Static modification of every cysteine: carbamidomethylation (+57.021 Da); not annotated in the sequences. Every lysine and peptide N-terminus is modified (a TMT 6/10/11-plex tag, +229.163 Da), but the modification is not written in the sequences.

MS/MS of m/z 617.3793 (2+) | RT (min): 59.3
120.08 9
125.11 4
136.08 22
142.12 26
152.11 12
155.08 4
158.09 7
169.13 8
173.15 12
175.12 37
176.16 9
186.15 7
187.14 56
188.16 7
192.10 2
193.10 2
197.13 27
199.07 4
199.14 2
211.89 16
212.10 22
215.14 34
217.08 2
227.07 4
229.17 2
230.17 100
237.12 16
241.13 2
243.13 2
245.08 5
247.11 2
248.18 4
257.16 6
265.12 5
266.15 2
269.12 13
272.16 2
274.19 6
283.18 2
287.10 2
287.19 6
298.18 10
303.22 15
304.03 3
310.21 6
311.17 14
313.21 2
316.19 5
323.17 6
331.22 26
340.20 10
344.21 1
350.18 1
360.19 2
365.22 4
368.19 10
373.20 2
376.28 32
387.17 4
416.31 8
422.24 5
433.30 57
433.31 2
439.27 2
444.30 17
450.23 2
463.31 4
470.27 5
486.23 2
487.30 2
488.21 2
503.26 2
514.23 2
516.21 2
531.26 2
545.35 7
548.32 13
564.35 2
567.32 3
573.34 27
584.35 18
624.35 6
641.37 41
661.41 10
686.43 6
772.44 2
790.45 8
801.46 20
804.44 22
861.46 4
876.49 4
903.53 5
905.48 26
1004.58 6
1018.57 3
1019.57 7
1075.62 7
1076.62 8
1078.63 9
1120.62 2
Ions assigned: 376.28 y1 +K, 433.30 y2 +G, 548.32 y3 +D, 661.41 y4 +L, 790.45 y5 +E, 903.53 y6 +I, 331.22 b1 +T, 444.30 b2 +I, 573.34 b3 +E, 686.43 b4 +L, 801.46 b5 +D, 772.44 y5-H2O, 303.22 a1, 416.31 a2, 545.35 a3, 230.17 whole tag
Proposed sequence: TIELDGK
ID confidence: 0.99
PTMs: only the fixed ones | Calculated mass: 1232.7382 Da | Precursor mass error: +4.7 ppm | Backbone bonds with an ion: 6 of 6 | Precursor neutral mass: 1232.744 Da

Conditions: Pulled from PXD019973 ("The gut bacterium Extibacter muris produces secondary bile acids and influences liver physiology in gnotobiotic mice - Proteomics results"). The sample is from Mus musculus. Recorded for this sample: material: liver. Digested with trypsin. Note that the instrument was Q Exactive HF.